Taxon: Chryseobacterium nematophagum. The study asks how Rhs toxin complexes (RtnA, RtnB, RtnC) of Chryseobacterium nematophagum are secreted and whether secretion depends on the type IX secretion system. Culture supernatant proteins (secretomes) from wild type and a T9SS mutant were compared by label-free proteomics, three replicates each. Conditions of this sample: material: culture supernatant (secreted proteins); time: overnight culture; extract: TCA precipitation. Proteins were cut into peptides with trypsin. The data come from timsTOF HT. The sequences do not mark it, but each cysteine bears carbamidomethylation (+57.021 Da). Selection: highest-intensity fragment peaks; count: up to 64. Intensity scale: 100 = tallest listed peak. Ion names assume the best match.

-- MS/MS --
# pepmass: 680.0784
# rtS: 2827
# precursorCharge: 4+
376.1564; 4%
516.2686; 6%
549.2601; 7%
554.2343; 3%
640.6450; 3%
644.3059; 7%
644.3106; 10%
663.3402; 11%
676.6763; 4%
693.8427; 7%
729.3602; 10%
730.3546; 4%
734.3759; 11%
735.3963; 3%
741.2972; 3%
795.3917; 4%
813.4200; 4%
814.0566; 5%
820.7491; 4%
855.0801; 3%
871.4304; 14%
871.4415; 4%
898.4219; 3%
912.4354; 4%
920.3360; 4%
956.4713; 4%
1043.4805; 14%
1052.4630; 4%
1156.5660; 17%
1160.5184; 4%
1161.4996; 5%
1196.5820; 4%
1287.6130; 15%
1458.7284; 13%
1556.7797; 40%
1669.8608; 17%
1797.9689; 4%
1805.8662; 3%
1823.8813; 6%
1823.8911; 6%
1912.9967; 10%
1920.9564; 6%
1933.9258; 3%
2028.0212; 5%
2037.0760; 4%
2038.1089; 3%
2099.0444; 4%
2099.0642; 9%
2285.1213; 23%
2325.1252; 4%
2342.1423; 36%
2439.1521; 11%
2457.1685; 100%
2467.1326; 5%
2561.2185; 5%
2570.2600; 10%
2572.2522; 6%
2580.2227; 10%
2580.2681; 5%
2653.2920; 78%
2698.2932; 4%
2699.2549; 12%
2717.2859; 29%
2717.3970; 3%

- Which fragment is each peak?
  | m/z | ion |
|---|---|
| 516.2686 | y4 |
| 663.3402 | y5 +F |
| 734.3759 | y6 +A |
| 871.4304 | y7 +H |
| 1043.4805 | y9 +GD |
| 1156.5660 | y10 +I |
| 1287.6130 | y11 +M |
| 644.3059 | y11(2+) |
| 693.8427 | y12(2+) +V |
| 729.3602 | y13(2+) +A |
| 1556.7797 | y14 +V |
| 1669.8608 | y15 +I |
| 1797.9689 | y16 +K |
| 1912.9967 | y17 +D |
| 2028.0212 | y18 +D |
| 676.6763 | y18(3+) |
| 2099.0444 | y19 +A |
| 2285.1213 | y21 +GE |
| 2342.1423 | y22 +G |
| 2457.1685 | y23 +D |
| 2570.2600 | y24 +I |
| 376.1564 | b3 +M(+15.99)ID |
| 920.3360 | b9 |
| 1161.4996 | b11 +KI |
| 2325.1252 | y22-17 |
| 2439.1521 | y23-18 |
| 1196.5820 | b12-64 |
| 2717.2859 | prec |

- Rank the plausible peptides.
    M(+15.99)IDGGEADDKIVAVMIGDHAFGHFR (prob. 99%)